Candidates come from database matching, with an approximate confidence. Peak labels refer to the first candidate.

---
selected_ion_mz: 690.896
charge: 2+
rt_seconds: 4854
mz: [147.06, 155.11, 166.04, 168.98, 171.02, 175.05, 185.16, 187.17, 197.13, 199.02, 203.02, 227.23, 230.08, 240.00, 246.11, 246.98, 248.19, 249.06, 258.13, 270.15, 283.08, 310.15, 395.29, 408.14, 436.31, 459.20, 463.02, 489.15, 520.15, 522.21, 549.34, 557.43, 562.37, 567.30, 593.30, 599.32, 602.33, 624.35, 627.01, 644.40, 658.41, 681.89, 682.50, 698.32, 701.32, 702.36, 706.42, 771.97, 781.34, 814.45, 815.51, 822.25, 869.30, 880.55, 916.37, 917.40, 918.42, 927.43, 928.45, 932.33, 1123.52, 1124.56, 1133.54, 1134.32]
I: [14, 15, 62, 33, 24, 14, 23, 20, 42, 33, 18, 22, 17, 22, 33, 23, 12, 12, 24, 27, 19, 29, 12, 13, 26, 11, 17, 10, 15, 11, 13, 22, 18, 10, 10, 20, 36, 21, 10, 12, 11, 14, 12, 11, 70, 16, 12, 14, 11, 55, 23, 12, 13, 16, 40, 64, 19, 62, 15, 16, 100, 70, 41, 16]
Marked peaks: 175.05 -> y1, 230.08 -> a2, 240.00 -> b2-H2O, 246.11 -> y2, 258.13 -> b2, 489.15 -> y5, 549.34 -> b5-H2O, 562.37 -> y11²⁺, 567.30 -> b5, 602.33 -> y6, 681.89 -> precursor-H2O²⁺, 701.32 -> y7, 702.36 -> y7 iso1, 814.45 -> y8, 815.51 -> y8 iso1, 927.43 -> y9, 928.45 -> y9 iso1, 1123.52 -> y11, 1124.56 -> y11 iso1
Interpretation: EQPVLIVLAGDAR (99%)
Calculated mass: 1379.7773 Da | Share of listed intensity explained: 40% | Bonds covered: 8 of 12 | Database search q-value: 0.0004 | Taxon: Filifactor alocis | Stretches of unproven order: E1-Q2, P3-V4, A9-D11

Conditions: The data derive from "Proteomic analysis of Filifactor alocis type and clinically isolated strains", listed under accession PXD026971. The analysed material came from Filifactor alocis. Sample details: material: cells; medium: fastidious anaerobe agar; time: 3 days; extract: tryptic digest (PreOmics iST). Protein cleavage by trypsin. Fragment spectra were generated by HCD and measured on Orbitrap Fusion. Low-resolution MS/MS; allow 0.5 m/z on fragment masses.